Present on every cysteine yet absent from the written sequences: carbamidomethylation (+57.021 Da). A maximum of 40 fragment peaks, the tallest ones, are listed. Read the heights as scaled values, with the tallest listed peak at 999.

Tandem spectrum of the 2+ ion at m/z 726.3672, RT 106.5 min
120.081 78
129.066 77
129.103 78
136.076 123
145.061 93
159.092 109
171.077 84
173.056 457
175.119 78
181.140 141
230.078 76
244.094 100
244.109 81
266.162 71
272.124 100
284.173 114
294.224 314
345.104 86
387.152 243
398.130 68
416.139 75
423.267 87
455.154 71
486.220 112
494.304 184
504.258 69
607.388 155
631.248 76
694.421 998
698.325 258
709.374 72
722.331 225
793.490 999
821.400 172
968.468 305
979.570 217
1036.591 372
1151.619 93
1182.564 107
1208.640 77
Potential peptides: {"AGDGDGWVSLAELR[+6.0201]": "99%"}
Modifications: a heavy SILAC label on R14
Elemental formula: C56[13C]6H96N18O22
Monoisotopic mass: 1450.7148 Da
Error: +3.5 ppm
Share of listed intensity explained: 68%
Cleavages seen: 12 of 13
Source protein: Reticulocalbin-3 (RCN3, Q96D15)
Residues: 90-103
Protein's organism: Homo sapiens
Fragment assignments: y7 (793.490); y6 (694.421); internal GD (173.056); y9 (1036.591); y2 (294.224); y8 (979.570); y4 (494.304); y5 (607.388); y1 (181.140); imm(W) (159.092); b3 (244.094); internal GD-28 (145.061); y10 (1151.619); y3 (423.267); internal GDGD (345.104); internal GW (244.109); b2 (129.066); y11 (1208.640); internal GDG (230.078); b5 (416.139); b6-18 (455.154); b5-18 (398.130)

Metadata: The sample is from Homo sapiens. Sample details: material: annulus fibrosus; clinical group: adolescent idiopathic scoliosis (young, non-degenerated); treatment: ex vivo explant culture with heavy arginine and lysine in hypoxia (1% oxygen); time: 7 days; medium: arginine- and lysine-free alpha-MEM with 10% dialysed FBS, Arg6 and Lys4. Peptides were generated by digestion with trypsin. The spectra come from Orbitrap Fusion Lumos, and fragmentation was by HCD.